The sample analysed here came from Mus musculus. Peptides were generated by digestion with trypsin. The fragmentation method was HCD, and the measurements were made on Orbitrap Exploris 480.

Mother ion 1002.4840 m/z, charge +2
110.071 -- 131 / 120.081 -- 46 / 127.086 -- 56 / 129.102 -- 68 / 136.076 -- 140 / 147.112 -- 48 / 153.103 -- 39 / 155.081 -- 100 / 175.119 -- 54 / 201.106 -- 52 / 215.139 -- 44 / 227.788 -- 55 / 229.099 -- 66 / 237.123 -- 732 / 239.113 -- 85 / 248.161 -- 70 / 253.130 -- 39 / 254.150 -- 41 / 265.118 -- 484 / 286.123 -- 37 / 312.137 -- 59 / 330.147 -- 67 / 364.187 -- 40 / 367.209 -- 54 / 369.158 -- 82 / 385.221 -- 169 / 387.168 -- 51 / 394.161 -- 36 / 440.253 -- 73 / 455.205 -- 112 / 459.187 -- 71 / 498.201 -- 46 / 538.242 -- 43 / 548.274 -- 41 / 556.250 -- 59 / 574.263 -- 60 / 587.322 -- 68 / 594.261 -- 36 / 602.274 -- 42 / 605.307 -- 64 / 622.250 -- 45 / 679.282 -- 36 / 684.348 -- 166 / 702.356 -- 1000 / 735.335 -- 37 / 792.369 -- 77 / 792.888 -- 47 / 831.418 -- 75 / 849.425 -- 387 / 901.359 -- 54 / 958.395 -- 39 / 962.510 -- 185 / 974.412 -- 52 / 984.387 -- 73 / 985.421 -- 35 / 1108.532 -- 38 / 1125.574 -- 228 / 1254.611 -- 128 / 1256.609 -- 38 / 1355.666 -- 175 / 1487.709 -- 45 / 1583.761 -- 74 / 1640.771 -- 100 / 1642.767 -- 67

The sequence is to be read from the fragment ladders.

Since the precursor at m/z 1002.4840 has charge 2+, its neutral mass is 2002.953 Da.

y-ion ladder, read starting at the C-terminus, from H2O plus a proton (19.018):
y1 147.112: +128.094 = K
y2 248.161: +101.049 = T
y3 385.221: +137.060 = H
y4 548.274: +163.053 = Y
y5 605.307: +57.033 = G
y6 702.356: +97.049 = P
y7 849.425: +147.069 = F
y8 962.510: +113.085 = L/I
y9 1125.574: +163.064 = Y
y10 1254.611: +129.037 = E
y11 1355.666: +101.055 = T
y13 1583.761: +228.095 = a gap (could be D + L/I, or E + V, or M + P, or N + N, in either order)
y14 1640.771: +57.010 = G
Remainder from the last y ion to MH+: 363.19 = a gap of unknown composition

The b ions, taken from the N-terminus, build up from a proton (1.007):
b2 265.118: +264.111 = a gap (could be T + Y, in either order)
b3 364.187: +99.069 = V

Together the steps give (264.111 Da)VG(228.095 Da)TEYLFPGYHTK, with each open stretch written as its mass. I and L are not distinguished.

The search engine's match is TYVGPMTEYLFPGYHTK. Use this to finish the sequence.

TY weighs 264.111, for the gap of 264.111.
PM weighs 228.093, for the gap of 228.095.
Its calculated mass is 2002.950 Da, and the precursor gives 2002.953.

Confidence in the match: 0.99
Fragment annotation:
immonium H 110.07
immonium F 120.08
int. GP-CO 127.09
y1-H2O 129.10
immonium Y 136.08
y1 147.11
int. GP 155.08
int. PM-CO 201.11
int. PM 229.10
a2 237.12
int. HT 239.11
y2 248.16
int. VGP 254.15
b2 265.12
int. GPM 286.12
int. PMT-H2O 312.14
int. PMT 330.15
b3 364.19
y3-H2O 367.21
y3 385.22
int. GPMT 387.17
int. TEY 394.16
int. PGYH 455.21
int. PMTE 459.19
y4 548.27
int. PGYHT 556.25
y5 605.31
int. PMTEY 622.25
y6-H2O 684.35
y6 702.36
y12-NH3^2+ 735.34
y13^2+ 792.37
y7-H2O 831.42
y7 849.43
y8 962.51
y9-NH3 1108.53
y9 1125.57
y10 1254.61
y11 1355.67
y13 1583.76
y14 1640.77